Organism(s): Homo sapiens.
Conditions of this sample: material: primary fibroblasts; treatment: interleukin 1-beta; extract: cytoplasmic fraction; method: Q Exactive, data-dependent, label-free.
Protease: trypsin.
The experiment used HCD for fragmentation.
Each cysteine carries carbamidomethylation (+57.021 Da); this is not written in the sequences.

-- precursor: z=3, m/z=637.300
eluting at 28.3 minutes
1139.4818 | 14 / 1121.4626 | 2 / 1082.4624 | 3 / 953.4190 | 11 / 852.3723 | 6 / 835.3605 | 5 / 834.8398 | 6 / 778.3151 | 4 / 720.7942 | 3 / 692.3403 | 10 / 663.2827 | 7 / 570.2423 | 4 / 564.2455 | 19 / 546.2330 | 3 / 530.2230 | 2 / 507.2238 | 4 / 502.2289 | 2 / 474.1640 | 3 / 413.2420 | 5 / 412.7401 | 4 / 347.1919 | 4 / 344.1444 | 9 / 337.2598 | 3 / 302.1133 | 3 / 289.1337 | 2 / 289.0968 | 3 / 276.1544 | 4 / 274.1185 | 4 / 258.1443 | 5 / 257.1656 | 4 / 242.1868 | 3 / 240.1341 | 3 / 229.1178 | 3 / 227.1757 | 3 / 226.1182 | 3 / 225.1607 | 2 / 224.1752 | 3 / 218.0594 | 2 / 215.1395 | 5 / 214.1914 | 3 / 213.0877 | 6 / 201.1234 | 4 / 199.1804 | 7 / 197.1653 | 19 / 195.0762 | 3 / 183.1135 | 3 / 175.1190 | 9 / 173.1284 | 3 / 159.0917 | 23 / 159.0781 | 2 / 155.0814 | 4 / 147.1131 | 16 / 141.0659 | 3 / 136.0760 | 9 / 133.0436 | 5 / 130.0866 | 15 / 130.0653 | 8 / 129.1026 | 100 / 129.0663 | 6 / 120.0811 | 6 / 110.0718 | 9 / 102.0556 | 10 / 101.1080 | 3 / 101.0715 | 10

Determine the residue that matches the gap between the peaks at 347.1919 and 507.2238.
They sit 160.0319 apart, and that matches cysteine (C) with carbamidomethylation (residue mass 160.0306).

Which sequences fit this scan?
KILDDWGETCKGCAEK
ID confidence: almost certain, 99%

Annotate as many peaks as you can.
[(101.1080, "a1"), (102.0556, "imm E"), (129.1026, "y1-H2O"), (130.0866, "y1-NH3"), (133.0436, "imm C(cam)"), (147.1131, "y1"), (159.0917, "imm W"), (214.1914, "a2"), (224.1752, "b2-H2O"), (225.1607, "b2-NH3"), (242.1868, "b2"), (258.1443, "y2-H2O"), (276.1544, "y2"), (289.0968, "internal-GCA"), (337.2598, "b3-H2O"), (344.1444, "internal-LDD"), (347.1919, "y3"), (474.1640, "internal-DDWG"), (507.2238, "y4"), (530.2230, "internal-LDDW"), (546.2330, "y5-H2O"), (564.2455, "y5"), (570.2423, "y10++"), (663.2827, "y11++"), (692.3403, "y6"), (720.7942, "y12++"), (778.3151, "y13++"), (852.3723, "y7"), (953.4190, "y8"), (1082.4624, "y9"), (1121.4626, "y10-H2O"), (1139.4818, "y10")]

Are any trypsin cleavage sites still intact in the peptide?
Cleavage did not occur after K1 and K11; the total is 2.